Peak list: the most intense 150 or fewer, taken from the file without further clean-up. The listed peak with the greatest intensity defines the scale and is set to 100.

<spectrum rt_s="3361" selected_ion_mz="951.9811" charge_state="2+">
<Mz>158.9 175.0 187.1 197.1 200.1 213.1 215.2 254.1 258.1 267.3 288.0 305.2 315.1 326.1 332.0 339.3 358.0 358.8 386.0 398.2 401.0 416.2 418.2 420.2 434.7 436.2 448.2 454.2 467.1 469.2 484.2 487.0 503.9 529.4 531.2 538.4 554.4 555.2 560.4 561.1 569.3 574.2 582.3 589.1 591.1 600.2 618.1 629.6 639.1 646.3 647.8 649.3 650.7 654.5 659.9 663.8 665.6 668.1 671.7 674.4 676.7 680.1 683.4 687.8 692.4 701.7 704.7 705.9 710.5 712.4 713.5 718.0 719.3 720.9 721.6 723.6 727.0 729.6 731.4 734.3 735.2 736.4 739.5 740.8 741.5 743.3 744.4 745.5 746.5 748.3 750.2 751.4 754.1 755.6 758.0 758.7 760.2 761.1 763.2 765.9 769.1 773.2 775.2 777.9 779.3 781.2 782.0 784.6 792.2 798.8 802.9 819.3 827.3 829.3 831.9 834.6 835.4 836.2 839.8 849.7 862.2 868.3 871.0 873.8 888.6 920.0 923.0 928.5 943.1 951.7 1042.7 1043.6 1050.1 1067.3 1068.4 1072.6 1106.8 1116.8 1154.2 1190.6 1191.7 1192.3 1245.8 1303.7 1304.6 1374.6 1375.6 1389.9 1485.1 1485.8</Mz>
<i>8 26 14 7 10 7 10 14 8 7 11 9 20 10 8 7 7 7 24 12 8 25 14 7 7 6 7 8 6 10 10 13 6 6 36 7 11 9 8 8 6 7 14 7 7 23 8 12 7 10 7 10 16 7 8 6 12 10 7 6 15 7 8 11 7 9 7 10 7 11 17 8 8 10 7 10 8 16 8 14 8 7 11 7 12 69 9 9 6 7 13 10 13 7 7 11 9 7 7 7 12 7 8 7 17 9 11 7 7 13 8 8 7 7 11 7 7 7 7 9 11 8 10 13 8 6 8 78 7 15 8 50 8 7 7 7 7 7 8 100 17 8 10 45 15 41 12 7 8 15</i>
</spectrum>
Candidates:
* ITGEQALFDGQPDLKDR - confident, 99%
Molecular formula: C82H131N23O29
Theoretical neutral mass: 1901.9483 Da
Error: -0.3 ppm
Explained intensity: 37%
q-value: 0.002
Neutral mass: 1901.948 Da
Peptide ends: one end was not made by the enzyme
Peak identities:
mz,ion
1190.6,y10
928.5,y8
743.3,y6
1043.6,y9
1303.7,y11
1374.6,y12
531.2,y4
175.0,y1
600.2,b6
713.5,b7
1191.7,y10 13C
1304.6,y11 13C
1485.8,b14
254.1,b3-H2O
582.3,b6-H2O
418.2,y3
187.1,a2
1375.6,y12 13C
687.8,y12(2+)
215.2,b2
646.3,y5
744.4,y6 13C
401.0,b4
197.1,b2-H2O
529.4,b5

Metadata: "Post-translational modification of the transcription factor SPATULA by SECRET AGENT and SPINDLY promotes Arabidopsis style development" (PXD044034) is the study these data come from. organism=Arabidopsis thaliana. The study asks how the O-glycosyltransferases SECRET AGENT (O-GlcNAc) and SPINDLY (O-fucose) modify the transcription factor SPATULA during Arabidopsis style development. SPT–sYFP was immunoprecipitated from young inflorescences of a complementation line and of sec-5 and spy-3 mutant backgrounds, gel-separated, and the SPT band analysed for glycosylated N-terminal peptides; in vitro glycosylation assays were also analysed. Recorded for this sample: material: inflorescence. Digestion protease: trypsin. Setup: Orbitrap Fusion, HCD. Fragment tolerance: 0.5 m/z.